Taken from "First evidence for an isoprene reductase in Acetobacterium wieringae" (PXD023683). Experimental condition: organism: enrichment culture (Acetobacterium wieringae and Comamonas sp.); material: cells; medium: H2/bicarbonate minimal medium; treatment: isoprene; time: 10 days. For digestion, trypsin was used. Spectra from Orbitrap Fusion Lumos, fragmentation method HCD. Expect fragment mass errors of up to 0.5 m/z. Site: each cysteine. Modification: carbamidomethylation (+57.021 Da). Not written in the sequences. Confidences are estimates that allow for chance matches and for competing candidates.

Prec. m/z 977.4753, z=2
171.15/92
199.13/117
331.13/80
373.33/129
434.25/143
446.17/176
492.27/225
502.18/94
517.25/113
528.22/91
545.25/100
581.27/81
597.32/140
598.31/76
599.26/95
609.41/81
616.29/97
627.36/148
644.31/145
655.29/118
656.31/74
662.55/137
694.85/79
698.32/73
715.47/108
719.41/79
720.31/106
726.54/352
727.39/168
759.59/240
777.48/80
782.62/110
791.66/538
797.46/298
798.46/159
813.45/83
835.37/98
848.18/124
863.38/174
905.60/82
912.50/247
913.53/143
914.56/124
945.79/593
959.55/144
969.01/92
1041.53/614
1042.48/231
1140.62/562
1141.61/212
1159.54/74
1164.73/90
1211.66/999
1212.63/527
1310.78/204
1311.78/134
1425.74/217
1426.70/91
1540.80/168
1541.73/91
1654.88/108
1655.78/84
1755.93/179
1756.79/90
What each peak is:
* 171.15 = a2
* 199.13 = b2
* 434.25 = y4
* 597.32 = y5
* 616.29 = a6
* 627.36 = b6-NH3
* 644.31 = b6
* 715.47 = a7
* 797.46 = y7 or b8-NH3
* 912.50 = y8
* 913.53 = b9
* 1041.53 = y9
* 1140.62 = y10
* 1141.61 = y10 isotope
* 1211.66 = y11
* 1212.63 = y11 isotope
* 1310.78 = y12
* 1311.78 = y12 isotope
* 1425.74 = y13
* 1426.70 = y13 isotope
* 1540.80 = y14
* 1541.73 = y14 isotope
* 1654.88 = y15
* 1655.78 = y15 isotope
* 1755.93 = y16
* 1756.79 = y16 isotope
Best match: VVTNDDVAVEDSLYTTGR (confident, 99%)
Mods: none
Chemical formula: C82H132N22O33
Calculated mass: 1952.9327 Da
Matched intensity: 52%
Backbone bonds with an ion: 11 of 17
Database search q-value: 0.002
Precursor neutral mass: 1952.936 Da
Order taken from the database: D11-L13, T15-R18